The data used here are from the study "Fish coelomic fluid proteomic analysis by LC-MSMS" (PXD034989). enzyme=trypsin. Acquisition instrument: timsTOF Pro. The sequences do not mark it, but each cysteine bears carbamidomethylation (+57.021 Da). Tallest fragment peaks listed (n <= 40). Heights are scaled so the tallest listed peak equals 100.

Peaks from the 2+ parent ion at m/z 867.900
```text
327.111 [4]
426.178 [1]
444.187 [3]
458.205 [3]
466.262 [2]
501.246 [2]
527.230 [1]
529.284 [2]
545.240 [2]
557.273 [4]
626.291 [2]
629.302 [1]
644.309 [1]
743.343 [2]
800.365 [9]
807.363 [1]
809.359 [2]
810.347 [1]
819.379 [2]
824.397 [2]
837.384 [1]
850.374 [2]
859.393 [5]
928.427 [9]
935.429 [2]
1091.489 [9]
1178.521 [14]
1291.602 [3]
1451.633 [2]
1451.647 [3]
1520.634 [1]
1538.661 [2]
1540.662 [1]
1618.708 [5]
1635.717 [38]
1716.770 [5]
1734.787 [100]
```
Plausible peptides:
1. VPSCLSYQGNQYYR (confidence 0.99)
Modified residues: only the fixed ones | Cleavages seen: 11 of 13 | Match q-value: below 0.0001 | Observed mass: 1733.785 Da | Order not fixed by the main ion series: Y12-R14
Fragment annotation: b4-H2O 426.178, b4 444.187, int. PSCL 458.205, y3 501.246, int. PSCLS 545.240, b5 557.273, b6-H2O 626.291, y4 629.302, b6 644.309, y5 743.343, y6 800.365, b7 807.363, y13-H2O++ 809.359, precursor-NH3++ 859.393, y7 928.427, b8 935.429, y8 1091.489, y9 1178.521, y10 1291.602, y11 1451.633, y12 1538.661, y13-NH3 1618.708, y13 1635.717, precursor 1734.787